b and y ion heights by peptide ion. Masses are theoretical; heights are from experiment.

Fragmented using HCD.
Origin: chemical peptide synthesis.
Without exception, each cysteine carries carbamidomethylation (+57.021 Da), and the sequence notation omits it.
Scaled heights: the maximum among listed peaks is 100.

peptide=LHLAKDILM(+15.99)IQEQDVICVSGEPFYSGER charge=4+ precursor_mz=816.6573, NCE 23
```
(855.400,100) = y7
(832.937,66) = b14++
(428.203,59) = y7++
(882.472,58) = b15++
(1128.496,37) = y10
(939.014,30) = b16++
(1041.464,29) = y9
(1019.029,15) = b17++
(555.627,13) = b14+++
(1227.564,13) = y11
(611.278,12) = y5
(448.215,11) = y4
(251.150,10) = b2
(588.650,9) = b15+++
(984.442,9) = y8
(1387.595,9) = y12
(775.424,8) = b13++
(758.347,8) = y6
(646.873,8) = b11++
(711.395,8) = b12++
(582.844,7) = b10++
(1068.563,7) = b18++
(175.119,6) = y1
(626.345,5) = b16+++
(1205.111,5) = b21++
(694.301,5) = y12++
(1164.681,5) = b10
(361.183,5) = y3
(741.722,5) = b19+++
(364.234,5) = b3
(526.302,4) = b9++
(1051.597,4) = b9
(614.286,4) = y11++
(791.477,4) = b7
(904.561,3) = b8
(679.688,3) = b17+++
(760.729,3) = b20+++
(1140.590,3) = b20++
(1112.079,3) = b19++
(517.285,2) = b13+++
(564.751,2) = y10++
(435.271,2) = b4
(750.843,2) = y13++
(678.393,2) = b6
(492.725,1) = y8++
(563.366,1) = b5
(712.711,1) = b18+++
```

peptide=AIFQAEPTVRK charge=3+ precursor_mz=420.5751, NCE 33
```
(600.383,100) = y5
(800.462,74) = y7
(300.695,25) = y5++
(729.425,22) = y6
(185.128,21) = b2
(503.330,17) = y4
(147.113,10) = y1
(402.282,6) = y3
(303.214,4) = y2
(464.764,4) = y8++
(928.521,4) = y8
(252.169,2) = y4++
```

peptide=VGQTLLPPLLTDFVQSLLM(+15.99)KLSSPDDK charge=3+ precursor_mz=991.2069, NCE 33
```
(1180.625,100) = y21++
(474.219,60) = y4
(285.156,38) = b3
(648.284,34) = y6
(561.251,33) = y5
(499.287,31) = b5
(386.203,22) = b4
(612.372,21) = b6
(262.140,21) = y2
(761.368,20) = y7
(1132.098,15) = y20++
(147.113,15) = y1
(1349.698,13) = y12
(889.463,13) = y8
(157.097,12) = b2
(1477.757,11) = y13
(377.167,8) = y3
```

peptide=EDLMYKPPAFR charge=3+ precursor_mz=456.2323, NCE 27
```
(587.330,100) = y5
(294.169,41) = y5++
(490.277,33) = y4
(505.268,23) = y8++
(358.216,20) = y6++
(439.748,10) = y7++
(561.810,9) = y9++
(245.077,7) = b2
(619.324,7) = y10++
(715.425,7) = y6
(878.488,5) = y7
(393.224,5) = y3
(358.161,5) = b3
(322.187,2) = y2
(175.119,2) = y1
```

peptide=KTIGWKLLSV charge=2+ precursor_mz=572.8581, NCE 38
```
(205.118,100) = y2
(586.335,49) = b5
(559.381,34) = y5
(714.430,34) = b6
(118.086,29) = y1
(827.514,28) = b7
(230.150,25) = b2
(802.482,14) = y7
(343.234,13) = b3
(400.255,12) = b4
(414.261,12) = b7++
(1016.614,10) = y9
(940.598,10) = b8
```

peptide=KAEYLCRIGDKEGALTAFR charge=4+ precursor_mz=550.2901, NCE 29
```
(546.287,100) = b9++
(690.686,43) = y18+++
(494.272,37) = y4
(667.007,19) = y17+++
(607.356,16) = y5
(735.415,13) = y7
(393.224,11) = y3
(623.993,8) = y16+++
(603.800,7) = b10++
(667.848,6) = b11++
(554.293,6) = y10++
(678.393,5) = y6
(322.187,4) = y2
(175.119,4) = y1
(531.268,4) = b14+++
(488.582,4) = b12+++
(568.963,4) = b15+++
(732.369,4) = b12++
(569.638,4) = y15+++
(797.412,3) = y14++
(796.398,3) = b14++
(496.780,3) = y9++
(935.486,3) = y16++
(853.954,3) = y15++
(864.457,3) = y8
(531.944,3) = y14+++
(507.589,2) = b13+++
(639.346,2) = y12++
(200.139,2) = b2
(304.182,2) = y5++
(760.880,2) = b13++
(461.234,2) = b7++
(717.397,1) = y13++
(329.182,1) = b3
(605.329,1) = b5
(582.804,1) = y11++
(492.245,1) = b4
(247.640,1) = y4++
(517.776,1) = b8++
(852.941,1) = b15++
(1206.594,1) = b10
(602.645,1) = b16+++
(675.347,1) = b18+++
(626.324,1) = b17+++
(432.732,1) = y8++
```

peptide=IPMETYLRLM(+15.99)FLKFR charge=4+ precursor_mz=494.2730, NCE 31
```
(621.000,100) = y14+++
(816.950,51) = y12++
(752.429,35) = y11++
(882.470,28) = y13++
(588.649,20) = y13+++
(701.905,12) = y10++
(620.373,10) = y9++
(544.969,9) = y12+++
(175.119,8) = y1
(501.955,7) = y11+++
(322.187,5) = y2
(211.144,4) = b2
(563.831,4) = y8++
(563.366,3) = y4
(632.825,2) = b10++
(710.435,2) = y5
(559.307,2) = b9++
(429.239,1) = y6++
```

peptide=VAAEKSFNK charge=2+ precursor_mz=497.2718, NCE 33
```
(823.431,100) = y7
(447.738,94) = y8++
(171.113,61) = b2
(894.468,57) = y8
(412.219,46) = y7++
(495.256,36) = y4
(147.113,35) = y1
(752.394,35) = y6
(623.351,35) = y5
(261.156,11) = y2
(242.150,10) = b3
(408.224,10) = y3
(847.431,10) = b8
```

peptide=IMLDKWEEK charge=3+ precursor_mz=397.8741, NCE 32
```
(834.399,100) = y6
(591.277,83) = y4
(147.113,50) = y1
(719.372,49) = y5
(276.155,44) = y2
(474.245,43) = y7++
(245.132,28) = b2
(947.483,28) = y7
(405.198,24) = y3
(417.703,24) = y6++
(539.766,21) = y8++
(360.190,15) = y5++
(358.216,2) = b3
```

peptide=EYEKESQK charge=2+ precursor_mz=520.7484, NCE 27
```
(748.384,100) = y6
(456.227,75) = y7++
(619.341,65) = y5
(491.246,45) = y4
(147.113,42) = y1
(362.203,37) = y3
(293.113,24) = b2
(894.384,21) = b7
(310.174,17) = y5++
(374.695,13) = y6++
(679.293,13) = b5
(766.325,6) = b6
(422.156,6) = b3
(275.171,5) = y2
```

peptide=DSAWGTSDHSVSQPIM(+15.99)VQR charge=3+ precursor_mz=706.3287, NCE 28
```
(829.402,100) = y15++
(759.418,74) = y6
(922.441,57) = y16++
(706.851,36) = y12++
(380.213,34) = y6++
(974.509,21) = y8
(957.960,17) = y17++
(549.281,13) = y4
(203.066,12) = b2
(800.891,12) = y14++
(274.103,11) = b3
(750.367,10) = y13++
(460.183,10) = b4
(1160.609,9) = y10
(649.338,8) = y11++
(175.119,7) = y1
(662.365,6) = y5
(887.477,6) = y7
(402.246,5) = y3
(1143.470,5) = b11
(1358.561,5) = b13
(1073.577,4) = y9
(1230.502,4) = b12
(517.204,2) = b5
(303.178,2) = y2
(1044.402,2) = b10
(679.784,1) = b13++
(615.755,1) = b12++
```